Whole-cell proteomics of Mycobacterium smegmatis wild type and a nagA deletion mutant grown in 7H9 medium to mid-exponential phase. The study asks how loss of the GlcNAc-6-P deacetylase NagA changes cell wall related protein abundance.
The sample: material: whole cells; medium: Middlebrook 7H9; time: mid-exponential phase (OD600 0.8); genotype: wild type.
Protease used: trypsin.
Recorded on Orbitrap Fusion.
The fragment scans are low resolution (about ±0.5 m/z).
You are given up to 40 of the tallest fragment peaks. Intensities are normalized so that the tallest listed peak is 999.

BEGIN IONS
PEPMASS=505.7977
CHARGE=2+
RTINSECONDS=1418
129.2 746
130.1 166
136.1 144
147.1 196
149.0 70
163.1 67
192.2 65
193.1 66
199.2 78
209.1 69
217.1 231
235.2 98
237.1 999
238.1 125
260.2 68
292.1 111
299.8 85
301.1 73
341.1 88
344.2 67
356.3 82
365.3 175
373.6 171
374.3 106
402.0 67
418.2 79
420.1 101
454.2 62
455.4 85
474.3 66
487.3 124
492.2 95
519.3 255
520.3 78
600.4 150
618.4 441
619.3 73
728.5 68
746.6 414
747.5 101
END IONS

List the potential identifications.
TYKVTGTIK
Estimated confidence: 99%
Close rivals: n/a

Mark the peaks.
- y1-18, 129.2
- imm. Y, 136.1
- y1, 147.1
- a2, 237.1
- y2, 260.2
- y3-17, 344.2
- a3, 365.3
- y4, 418.2
- y8^2, 455.4
- b4-18, 474.3
- b4, 492.2
- y5, 519.3
- y5 M+1, 520.3
- y6-18, 600.4
- y6, 618.4
- y6 M+1, 619.3
- y7-18, 728.5
- y7, 746.6
- y7 M+1, 747.5

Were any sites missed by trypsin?
1 missed, following K3.